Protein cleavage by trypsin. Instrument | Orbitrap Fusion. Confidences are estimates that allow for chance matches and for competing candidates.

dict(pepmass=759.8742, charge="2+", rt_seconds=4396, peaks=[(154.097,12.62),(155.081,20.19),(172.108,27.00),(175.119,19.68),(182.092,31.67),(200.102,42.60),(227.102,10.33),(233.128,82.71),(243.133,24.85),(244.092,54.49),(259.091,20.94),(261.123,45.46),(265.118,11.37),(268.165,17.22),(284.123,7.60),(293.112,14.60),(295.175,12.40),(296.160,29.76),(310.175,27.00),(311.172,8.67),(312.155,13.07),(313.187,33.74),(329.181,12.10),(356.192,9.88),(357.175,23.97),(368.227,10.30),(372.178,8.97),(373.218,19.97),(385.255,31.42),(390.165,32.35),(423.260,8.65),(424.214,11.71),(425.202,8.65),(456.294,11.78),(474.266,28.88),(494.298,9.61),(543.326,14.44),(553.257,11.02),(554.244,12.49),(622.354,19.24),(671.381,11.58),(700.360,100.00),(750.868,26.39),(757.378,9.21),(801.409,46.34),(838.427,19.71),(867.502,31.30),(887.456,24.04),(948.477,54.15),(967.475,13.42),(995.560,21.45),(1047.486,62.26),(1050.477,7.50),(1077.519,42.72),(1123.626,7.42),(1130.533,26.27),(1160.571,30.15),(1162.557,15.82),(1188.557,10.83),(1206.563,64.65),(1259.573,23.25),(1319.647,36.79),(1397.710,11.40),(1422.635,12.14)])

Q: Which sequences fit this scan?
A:
  QAIEEFTPETPTR [99%]

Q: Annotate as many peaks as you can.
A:
ion	m/z
y1+	175.119
y3+	373.218
y4+	474.266
y6+	700.360
y7+	801.409
y8+	948.477
y9+	1077.519
y10+	1206.563
y11+	1319.647
b2+	200.102
b3+	313.187
y3-NH3+	356.192
y10-H2O+	1188.557
b2-H2O+	182.092
b3-H2O+	295.175
b3-NH3+	296.160
b4-H2O+	424.214
b4-NH3+	425.202
b5-H2O+	553.257
b5-NH3+	554.244
a2+	172.108
prec-H2O++	750.868
int(PE)	227.102
int(IE)	243.133
int(EE)	259.091
int(IEE)	372.178
Another precursor seems to contribute: PYEYETDGAAIYK [z=2] - b2+ 261.123, y2+ 310.175, b3+ 390.165, y3+ 423.260, y4+ 494.298, y6+ 622.354, y8+ 838.427, y9+ 967.475, y10+ 1130.533, y11+ 1259.573, y12+ 1422.635